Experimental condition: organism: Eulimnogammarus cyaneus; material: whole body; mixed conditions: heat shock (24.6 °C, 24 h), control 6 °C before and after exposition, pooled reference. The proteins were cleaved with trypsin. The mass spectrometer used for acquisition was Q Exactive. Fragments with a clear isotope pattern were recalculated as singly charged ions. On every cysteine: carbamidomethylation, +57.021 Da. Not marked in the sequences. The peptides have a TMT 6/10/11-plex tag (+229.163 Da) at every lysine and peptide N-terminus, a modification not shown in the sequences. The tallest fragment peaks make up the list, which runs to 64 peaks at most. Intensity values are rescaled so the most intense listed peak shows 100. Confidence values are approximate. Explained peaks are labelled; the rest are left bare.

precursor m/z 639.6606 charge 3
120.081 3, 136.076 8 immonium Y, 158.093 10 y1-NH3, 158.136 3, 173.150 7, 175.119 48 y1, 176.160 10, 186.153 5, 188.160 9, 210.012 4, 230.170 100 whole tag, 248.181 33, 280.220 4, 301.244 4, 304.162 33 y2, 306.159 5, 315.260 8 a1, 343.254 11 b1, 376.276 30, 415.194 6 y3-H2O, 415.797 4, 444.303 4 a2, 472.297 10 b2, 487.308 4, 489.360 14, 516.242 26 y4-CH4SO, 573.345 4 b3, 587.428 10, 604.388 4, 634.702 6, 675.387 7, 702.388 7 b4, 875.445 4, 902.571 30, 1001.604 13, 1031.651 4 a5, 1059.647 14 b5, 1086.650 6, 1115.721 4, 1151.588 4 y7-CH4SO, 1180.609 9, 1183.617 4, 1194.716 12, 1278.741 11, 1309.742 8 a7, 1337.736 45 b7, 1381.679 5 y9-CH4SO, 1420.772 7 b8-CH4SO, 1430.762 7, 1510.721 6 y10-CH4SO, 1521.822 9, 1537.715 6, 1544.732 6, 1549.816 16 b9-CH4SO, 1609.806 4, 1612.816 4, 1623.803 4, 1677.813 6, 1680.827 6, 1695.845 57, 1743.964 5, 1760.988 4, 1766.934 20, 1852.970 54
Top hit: LETEKYDM[Oxidation]EER, probability 0.99
Modified residues: oxidation on M8
Precursor error: -0.2 ppm
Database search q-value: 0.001
Precursor neutral mass: 1915.960 Da
Order not shown by the fragments: Y6-D7, M8-E9